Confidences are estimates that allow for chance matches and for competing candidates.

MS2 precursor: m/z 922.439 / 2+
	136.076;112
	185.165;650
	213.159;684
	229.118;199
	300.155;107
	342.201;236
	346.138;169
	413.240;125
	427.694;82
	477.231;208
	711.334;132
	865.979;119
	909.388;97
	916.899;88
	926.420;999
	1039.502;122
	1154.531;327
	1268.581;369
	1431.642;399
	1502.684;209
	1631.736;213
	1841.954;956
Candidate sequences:
1. IVEAYNS[+27.9949]IGASYANTDK (confidence 90%)
Chemical formula: C80H122N20O30; Calculated mass: 1842.8636 Da; Bonds covered: 9 of 16; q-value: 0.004; Organism: Flavobacterium johnsoniae; Measured neutral mass: 1842.863 Da; Order not shown by the fragments: I1-V2, G9-S11, Y12-A13, N14-K17
Matched peaks: 477.231 -> y4, 711.334 -> y6, 926.420 -> y9, 1039.502 -> y10, 1154.531 -> y11, 1268.581 -> y12, 1431.642 -> y13, 1502.684 -> y14, 1631.736 -> y15, 213.159 -> b2, 342.201 -> b3, 413.240 -> b4, 909.388 -> y9-17, 185.165 -> a2, 229.118 -> int. VE, 300.155 -> int. VEA, 136.076 -> Imm-Y

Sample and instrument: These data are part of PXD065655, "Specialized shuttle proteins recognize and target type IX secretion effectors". The sample was sourced from Flavobacterium johnsoniae. Experimental condition: strain: CJ1827 (streptomycin-resistant derivative of ATCC 17061); material: cell lysate; medium: Casitone Yeast Extract (CYE); extract: anti-GFP co-immunoprecipitation after DSSO cross-linking. Enzyme: trypsin. Spectra from Q Exactive Plus. Processing: isotope clusters collapsed and converted to charge 1; other peaks left as measured.